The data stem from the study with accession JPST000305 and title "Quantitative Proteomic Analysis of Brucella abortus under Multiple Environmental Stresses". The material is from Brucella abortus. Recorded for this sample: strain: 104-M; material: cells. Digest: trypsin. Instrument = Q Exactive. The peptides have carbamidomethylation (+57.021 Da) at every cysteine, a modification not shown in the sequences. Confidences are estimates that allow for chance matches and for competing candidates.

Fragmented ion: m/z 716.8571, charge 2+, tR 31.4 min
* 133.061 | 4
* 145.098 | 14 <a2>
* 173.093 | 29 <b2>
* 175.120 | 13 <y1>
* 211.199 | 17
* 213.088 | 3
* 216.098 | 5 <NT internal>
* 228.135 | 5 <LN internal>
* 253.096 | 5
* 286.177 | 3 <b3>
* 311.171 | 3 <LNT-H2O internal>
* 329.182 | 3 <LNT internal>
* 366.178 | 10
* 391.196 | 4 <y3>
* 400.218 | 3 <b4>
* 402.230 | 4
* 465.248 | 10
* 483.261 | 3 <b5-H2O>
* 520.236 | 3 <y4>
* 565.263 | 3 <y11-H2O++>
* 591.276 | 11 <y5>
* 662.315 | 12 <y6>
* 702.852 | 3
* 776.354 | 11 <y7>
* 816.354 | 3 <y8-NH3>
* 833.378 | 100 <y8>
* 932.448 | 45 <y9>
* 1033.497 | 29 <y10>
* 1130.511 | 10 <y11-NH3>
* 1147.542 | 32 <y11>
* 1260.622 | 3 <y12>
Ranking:
1. TALNTVGNAAESER	99%
Precursor error: +3.0 ppm
Share of listed intensity explained: 86%
Bond coverage: 11 of 13
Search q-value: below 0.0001
Observed mass: 1431.700 Da
Order not fixed by the main ion series: T1-A2, S12-E13